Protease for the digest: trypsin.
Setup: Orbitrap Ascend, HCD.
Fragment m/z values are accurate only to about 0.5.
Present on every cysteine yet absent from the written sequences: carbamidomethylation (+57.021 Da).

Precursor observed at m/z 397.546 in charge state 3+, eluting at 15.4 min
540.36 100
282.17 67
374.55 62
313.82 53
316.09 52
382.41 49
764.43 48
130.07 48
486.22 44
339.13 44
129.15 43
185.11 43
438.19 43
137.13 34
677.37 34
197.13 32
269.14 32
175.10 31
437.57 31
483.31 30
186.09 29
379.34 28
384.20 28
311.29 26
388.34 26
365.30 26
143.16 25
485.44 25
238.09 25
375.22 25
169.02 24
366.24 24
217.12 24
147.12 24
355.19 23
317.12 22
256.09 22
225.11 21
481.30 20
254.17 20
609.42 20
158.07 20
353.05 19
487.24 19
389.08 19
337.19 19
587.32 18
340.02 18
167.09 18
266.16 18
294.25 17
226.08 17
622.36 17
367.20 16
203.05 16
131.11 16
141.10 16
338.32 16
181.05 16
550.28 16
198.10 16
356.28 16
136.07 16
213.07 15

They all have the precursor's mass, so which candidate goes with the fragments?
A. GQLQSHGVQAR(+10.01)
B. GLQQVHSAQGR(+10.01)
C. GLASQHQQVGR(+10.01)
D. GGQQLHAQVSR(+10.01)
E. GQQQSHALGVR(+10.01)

The answer is GQLQSHGVQAR(+10.01), option A. For the b and y ions, the match counts are 10 for A, 5 for B, 2 for C, 3 for D and 4 for E.

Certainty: 99%
Fragment assignments: 158.07 is a2, 167.09 is y1-H2O, 169.02 is b2-NH3, 185.11 is y1, 256.09 is y2, 282.17 is b3-NH3, 339.13 is y6^2, 384.20 is y3, 483.31 is y4, 540.36 is y5, 677.37 is y6, 764.43 is y7